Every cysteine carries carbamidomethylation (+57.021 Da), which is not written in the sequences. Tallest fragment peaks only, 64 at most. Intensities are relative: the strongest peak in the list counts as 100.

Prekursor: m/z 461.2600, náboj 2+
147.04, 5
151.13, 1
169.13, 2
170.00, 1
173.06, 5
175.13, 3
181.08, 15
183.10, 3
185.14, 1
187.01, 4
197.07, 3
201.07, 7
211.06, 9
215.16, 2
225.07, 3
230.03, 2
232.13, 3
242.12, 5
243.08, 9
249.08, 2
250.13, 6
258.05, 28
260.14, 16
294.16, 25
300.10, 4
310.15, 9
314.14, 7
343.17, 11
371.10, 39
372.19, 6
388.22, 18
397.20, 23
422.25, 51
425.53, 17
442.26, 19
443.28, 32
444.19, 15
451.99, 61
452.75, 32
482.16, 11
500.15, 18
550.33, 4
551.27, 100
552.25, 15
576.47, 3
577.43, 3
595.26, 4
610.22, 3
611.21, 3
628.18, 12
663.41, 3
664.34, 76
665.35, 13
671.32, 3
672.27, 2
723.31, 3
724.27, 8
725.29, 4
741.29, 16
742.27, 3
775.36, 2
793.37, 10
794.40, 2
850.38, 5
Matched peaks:
185.14: y1+
230.03: a2+
258.05: b2+
343.17: a3+
371.10: b3+
372.19: b3+ iso1
388.22: y6-H2O++
397.20: y6++
422.25: y3+
451.99: parent-H2O++
482.16: b4-H2O+
500.15: b4+
551.27: y4+
552.25: y4+ iso1
664.34: y5+
665.35: y5+ iso1
775.36: y6-H2O+
793.37: y6+
794.40: y6+ iso1
Possible identities: {"QELEK[Label:13C(6)15N(2)]TR[Label:13C(6)15N(4)]": "very likely"}
Mods: a heavy SILAC label on K5 and a heavy SILAC label on R7
Chemical formula: C25[13C]12H66N6[15N]6O14
Intensity explained: 59%
Cleavages seen: 5 of 6
Observed mass: 920.505 Da
Order not shown by the fragments: K5-T6

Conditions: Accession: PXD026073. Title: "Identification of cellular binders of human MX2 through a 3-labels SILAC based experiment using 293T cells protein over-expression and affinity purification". The sample analysed here came from Homo sapiens. The study searches for cellular proteins that bind the interferon-induced antiviral protein MX2 in human 293T cells. Tagged MX2, MX1, the MX2 R11-13A mutant, GFP or GFP fused to the MX2 amino-terminal domain, or empty vector were over-expressed in cells labelled by 3-plex SILAC, affinity purified, pooled and compared by binding protein ratios. Experimental condition: strain: 293T; material: cell lysate; extract: streptavidin affinity purification. Proteins were cut into peptides with trypsin. The instrument in this experiment was LTQ Orbitrap Velos. Fragment tolerance: 0.5 m/z.